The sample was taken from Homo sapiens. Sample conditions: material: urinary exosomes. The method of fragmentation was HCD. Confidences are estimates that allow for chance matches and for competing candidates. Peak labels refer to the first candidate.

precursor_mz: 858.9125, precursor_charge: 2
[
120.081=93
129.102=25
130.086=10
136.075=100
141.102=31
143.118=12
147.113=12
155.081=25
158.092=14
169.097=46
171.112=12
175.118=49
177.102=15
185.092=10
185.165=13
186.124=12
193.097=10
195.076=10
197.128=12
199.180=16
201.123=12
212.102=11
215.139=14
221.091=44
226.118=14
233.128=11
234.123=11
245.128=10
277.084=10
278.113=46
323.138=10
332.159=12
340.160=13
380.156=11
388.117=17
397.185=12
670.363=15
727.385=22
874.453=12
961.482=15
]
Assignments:
mz,ion
175.118,y1+ +R
670.363,y7+
727.385,y8+ +G
874.453,y9+ +F
961.482,y10+ +S
221.091,b2+ +YG
278.113,b3+ +G
158.092,y1-NH3+
193.097,a2+
141.102,internal PA-CO
155.081,internal GP
169.097,internal PA
212.102,internal GPG
226.118,internal PGA
245.128,internal FP
332.159,internal PAY
340.160,internal PGAN
120.081,Imm-F
136.075,Imm-Y
Interpretation: YGGFPAYSFGPGANVGR [probable, 90%]
Modified residues: none
Chemical formula: C80H109N21O22
Precursor mass error: +2.8 ppm
Explained intensity: 69%
Bonds covered: 7 of 16
Species: Homo sapiens
Stretches of unproven order: Y1-G2, F4-Y7, P11-G16